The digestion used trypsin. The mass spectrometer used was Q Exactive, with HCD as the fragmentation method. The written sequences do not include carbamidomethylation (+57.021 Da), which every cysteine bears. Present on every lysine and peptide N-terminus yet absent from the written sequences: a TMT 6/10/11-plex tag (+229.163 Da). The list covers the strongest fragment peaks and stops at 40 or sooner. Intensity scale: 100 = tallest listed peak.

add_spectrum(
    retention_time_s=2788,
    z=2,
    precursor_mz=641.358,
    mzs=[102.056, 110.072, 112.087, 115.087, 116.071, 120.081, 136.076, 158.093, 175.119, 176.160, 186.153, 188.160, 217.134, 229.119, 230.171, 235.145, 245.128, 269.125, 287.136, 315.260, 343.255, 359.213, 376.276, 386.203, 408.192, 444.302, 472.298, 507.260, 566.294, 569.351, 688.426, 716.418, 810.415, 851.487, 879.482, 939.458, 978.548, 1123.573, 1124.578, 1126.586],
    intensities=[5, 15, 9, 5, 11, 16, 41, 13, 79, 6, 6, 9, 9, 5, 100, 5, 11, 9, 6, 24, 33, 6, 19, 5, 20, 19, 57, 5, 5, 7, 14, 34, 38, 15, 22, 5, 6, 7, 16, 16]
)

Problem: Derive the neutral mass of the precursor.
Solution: Subtract 1.00728 from the m/z and multiply the result by 2: 1280.701 Da.

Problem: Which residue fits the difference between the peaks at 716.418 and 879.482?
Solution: The gap amounts to 163.064; the matching residue is tyrosine (Y) at residue mass 163.063.

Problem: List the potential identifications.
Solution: LEPFYVER
Assignment confidence: almost certain

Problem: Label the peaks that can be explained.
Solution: whole tag (230.171); y1 (175.119); b2 (472.298); immonium Y (136.076); y6 (810.415); b4 (716.418); b1 (343.255); a1 (315.260); b5 (879.482); PFY internal (408.192); a2 (444.302); immonium F (120.081); a5 (851.487); a4 (688.426); y1-NH3 (158.093); PF internal (245.128); PF-CO internal (217.134); immonium R-NH3 (112.087); b3 (569.351); y2-NH3 (287.136); b6 (978.548); y4 (566.294); VE internal (229.119); immonium E (102.056); PFYV internal (507.260); y3-NH3 (386.203); y7 (939.458)

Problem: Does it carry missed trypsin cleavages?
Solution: Zero missed sites.